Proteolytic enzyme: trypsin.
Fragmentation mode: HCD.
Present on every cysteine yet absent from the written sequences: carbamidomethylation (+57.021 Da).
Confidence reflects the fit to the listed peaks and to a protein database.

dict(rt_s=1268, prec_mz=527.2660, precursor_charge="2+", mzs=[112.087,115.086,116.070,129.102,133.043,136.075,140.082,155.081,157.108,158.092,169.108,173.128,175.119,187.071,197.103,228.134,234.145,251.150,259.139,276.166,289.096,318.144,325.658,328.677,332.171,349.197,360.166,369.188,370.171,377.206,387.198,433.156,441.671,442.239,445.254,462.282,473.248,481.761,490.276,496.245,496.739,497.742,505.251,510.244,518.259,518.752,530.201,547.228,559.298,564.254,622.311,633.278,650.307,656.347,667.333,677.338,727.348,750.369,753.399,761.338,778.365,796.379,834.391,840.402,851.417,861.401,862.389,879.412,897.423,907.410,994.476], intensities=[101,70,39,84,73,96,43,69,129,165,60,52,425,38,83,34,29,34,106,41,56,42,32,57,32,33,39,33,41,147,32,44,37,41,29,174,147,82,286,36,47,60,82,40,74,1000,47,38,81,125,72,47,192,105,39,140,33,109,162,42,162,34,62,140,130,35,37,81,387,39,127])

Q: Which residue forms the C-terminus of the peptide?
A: R, arginine.

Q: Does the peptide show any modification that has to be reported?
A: Negative.

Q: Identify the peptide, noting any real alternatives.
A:
1. RGYICQTR (firm)

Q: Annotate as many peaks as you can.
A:
| m/z | ion |
|---|---|
| 518.75 | precursor-17^2+ |
| 175.12 | y1 |
| 897.42 | y7 |
| 490.28 | b4 |
| 650.31 | b5 |
| 462.28 | a4 |
| 158.09 | y1-17 |
| 778.37 | b6 |
| 473.25 | b4-17 |
| 677.34 | y5 |
| 840.40 | y6 |
| 851.42 | a7 |
| 157.11 | y1-18 |
| 564.25 | y4 |
| 750.37 | a6 |
| 259.14 | y2-17 |
| 112.09 | R-17 immonium |
| 136.08 | Y immonium |
| 197.10 | b2-17 |
| 879.41 | b7 |
| 518.26 | precursor-18^2+ |
| 133.04 | C(cam) immonium |
| 622.31 | a5 |
| 289.10 | internal CQ |
| 633.28 | b5-17 |
| 761.34 | b6-17 |
| 276.17 | y2 |
| 360.17 | b3-17 |
| 547.23 | y4-17 |
| 862.39 | b7-17 |
| 861.40 | b7-18 |
| 349.20 | a3 |
| 325.66 | b5^2+ |
| 387.20 | y3-17 |

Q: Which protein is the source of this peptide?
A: Macrophage mannose receptor 1 (MRC1, P22897), residues 1075 to 1082.

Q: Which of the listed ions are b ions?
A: b4, b5, b6 and b7.

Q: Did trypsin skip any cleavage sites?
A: 1, C-terminal to R1.

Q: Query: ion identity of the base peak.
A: m/z 518.752 is precursor-17^2+: the whole peptide after loss of ammonia.